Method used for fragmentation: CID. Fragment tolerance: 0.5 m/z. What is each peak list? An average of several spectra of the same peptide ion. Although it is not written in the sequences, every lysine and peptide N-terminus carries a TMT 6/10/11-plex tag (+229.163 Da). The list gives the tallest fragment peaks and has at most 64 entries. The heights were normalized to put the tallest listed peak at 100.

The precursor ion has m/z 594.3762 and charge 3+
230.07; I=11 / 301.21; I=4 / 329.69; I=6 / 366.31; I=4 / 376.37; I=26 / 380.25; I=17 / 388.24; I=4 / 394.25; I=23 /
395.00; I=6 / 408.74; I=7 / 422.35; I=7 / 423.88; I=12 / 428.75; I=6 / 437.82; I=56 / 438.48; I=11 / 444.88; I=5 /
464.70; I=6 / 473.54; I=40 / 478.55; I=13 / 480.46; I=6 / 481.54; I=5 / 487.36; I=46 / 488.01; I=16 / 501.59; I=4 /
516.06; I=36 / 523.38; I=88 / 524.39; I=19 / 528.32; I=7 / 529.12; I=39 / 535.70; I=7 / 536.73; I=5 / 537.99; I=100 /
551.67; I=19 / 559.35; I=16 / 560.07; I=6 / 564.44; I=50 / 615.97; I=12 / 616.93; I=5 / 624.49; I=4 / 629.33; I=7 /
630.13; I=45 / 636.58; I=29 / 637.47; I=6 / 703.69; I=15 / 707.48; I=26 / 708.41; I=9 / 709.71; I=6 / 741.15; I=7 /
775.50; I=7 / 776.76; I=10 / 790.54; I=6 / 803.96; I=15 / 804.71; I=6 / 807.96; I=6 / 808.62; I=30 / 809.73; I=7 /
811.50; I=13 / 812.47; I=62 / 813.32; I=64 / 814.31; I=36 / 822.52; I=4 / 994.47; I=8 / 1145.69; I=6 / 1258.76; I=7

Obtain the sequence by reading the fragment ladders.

From precursor m/z 594.3762 and charge 3+, the neutral mass comes to 1780.107 Da.

y series, reading in from the C-terminus, initial value water plus a proton (19.018):
y1 376.37: +357.35 = K(+229.16)
y2 523.38: +147.01 = F
y3 636.58: +113.20 = L/I
y4 707.48: +70.90 = A
y5 808.62: +101.14 = T
Difference between MH+ and the last y ion: 972.49 = unidentified residues

b ladder (N-terminus first), start = proton (1.007):
b1 301.21: +300.20 = A with the terminal +229.16
b 1145.69: +844.48 = unidentified residues
b 1258.76: +113.07 = L/I
MH+ - H2O - last b ion: 504.34 = a gap that could be F + K(+229.16), or K(+229.16) + M(+15.99)

From b 301.21, y 808.62 and the neutral mass: 672.29 = unidentified residues

So far the sequence reads A<gap 672.29>TALFK, with masses in place of the unread parts. I and L are not distinguished.

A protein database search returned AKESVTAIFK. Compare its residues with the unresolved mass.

672.29 = K[+229.1629]ESV (calculated 672.401)
The peptide's calculated mass is 1780.107 Da.

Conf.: very strong, 99%
Peaks accounted for:
301.21 → b1
376.37 → y1
394.25 → b3 2+
437.82 → b4 2+
478.55 → b5-H2O 2+
487.36 → b5 2+
523.38 → y2
524.39 → y2 isotope
529.12 → b6-H2O 2+
537.99 → b6 2+
564.44 → b7-H2O 2+
630.13 → b8 2+
636.58 → y3
637.47 → y3 isotope
703.69 → b9 2+
707.48 → y4
708.41 → y4 isotope
741.15 → y9 2+
790.54 → y5-H2O
808.62 → y5
809.73 → y5 isotope
1145.69 → b7
1258.76 → b8